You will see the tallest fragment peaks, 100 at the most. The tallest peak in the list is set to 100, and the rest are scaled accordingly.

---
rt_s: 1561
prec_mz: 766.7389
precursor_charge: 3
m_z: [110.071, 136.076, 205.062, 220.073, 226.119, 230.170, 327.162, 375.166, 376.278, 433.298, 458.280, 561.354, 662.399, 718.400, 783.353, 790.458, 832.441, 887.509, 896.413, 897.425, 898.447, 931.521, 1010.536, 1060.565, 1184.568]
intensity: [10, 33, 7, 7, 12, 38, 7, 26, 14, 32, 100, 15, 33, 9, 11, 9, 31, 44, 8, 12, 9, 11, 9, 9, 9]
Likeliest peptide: [TMT6plex]-K[Succinyl]PYNVESYTPQTQGK[TMT6plex]
Confidence in the match: 90%
Next best: none close
Elemental formula: C97[13C]8H162N22[15N]2O33 | Bond coverage: 11 of 14 | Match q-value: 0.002 | Organism: Homo sapiens
Fragment annotation:
| m/z | ion |
|---|---|
| 136.076 | imm(Y) |
| 226.119 | internal PQ |
| 230.170 | whole tag |
| 375.166 | internal PYN |
| 376.278 | y1 |
| 433.298 | y2 |
| 458.280 | b1 |
| 561.354 | y3 |
| 662.399 | y4 |
| 718.400 | b3 |
| 790.458 | y5 |
| 832.441 | b4 |
| 887.509 | y6 |
| 931.521 | b5 |
| 1060.565 | b6 |

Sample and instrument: Material from Homo sapiens was analysed. Sample conditions: material: vitreous humor. Digestion protease: trypsin. Peptides were fragmented with HCD and the spectra were recorded on Orbitrap Exploris 480.